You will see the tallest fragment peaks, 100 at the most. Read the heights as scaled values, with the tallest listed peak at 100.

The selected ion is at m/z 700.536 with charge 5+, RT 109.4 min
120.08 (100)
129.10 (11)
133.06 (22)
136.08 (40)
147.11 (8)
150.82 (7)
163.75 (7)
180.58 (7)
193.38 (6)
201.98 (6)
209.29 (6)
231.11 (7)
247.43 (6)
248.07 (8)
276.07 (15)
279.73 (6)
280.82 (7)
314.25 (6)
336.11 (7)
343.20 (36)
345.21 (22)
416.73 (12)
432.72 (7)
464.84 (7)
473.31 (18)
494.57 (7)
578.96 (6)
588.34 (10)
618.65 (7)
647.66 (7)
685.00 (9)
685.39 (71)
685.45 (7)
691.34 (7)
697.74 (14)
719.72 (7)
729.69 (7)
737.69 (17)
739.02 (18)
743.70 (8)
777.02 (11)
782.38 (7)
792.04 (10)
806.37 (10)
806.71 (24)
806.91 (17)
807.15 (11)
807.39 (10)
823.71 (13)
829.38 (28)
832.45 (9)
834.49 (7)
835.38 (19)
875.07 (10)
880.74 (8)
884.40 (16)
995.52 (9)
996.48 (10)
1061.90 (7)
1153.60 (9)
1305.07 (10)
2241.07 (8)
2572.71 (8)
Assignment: DC(+57.02)PLDKDEIGRSTWGFLHSMASYFPDKPTK, 90%
PTMs: carbamidomethylation on C2
Molecular formula: C156H232N40O48S2
Intensity explained: 52%
Protein's organism: Trichoplusia ni
Measured neutral mass: 3497.644 Da
Stretches of unproven order: D1-C2, P3-S19, P28-T29
Annotation: 120.08 [Imm-F]; 685.39 [y6]; 136.08 [Imm-Y]; 343.20 [y6++]; 806.71 [b21+++ iso1]; 345.21 [y3]; 835.38 [b22+++]; 473.31 [y4]; 739.02 [b19+++]; 276.07 [b2]; 416.73 [y7++]; 129.10 [y1-H2O]; 806.37 [b21+++]; 588.34 [y5]; 1153.60 [y10]; 832.45 [y7]; 995.52 [y8]; 147.11 [y1]; 248.07 [a2]

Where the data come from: The sample was taken from Trichoplusia ni. Sample conditions: strain: High Five cells; material: purified recombinant human UBR4/KCMF1/CALM1 complex with copurified insect proteins; extract: HisTrap affinity and size-exclusion purification. Digestion was done with trypsin. Instrument: Orbitrap Exploris 480 (fragmentation by HCD).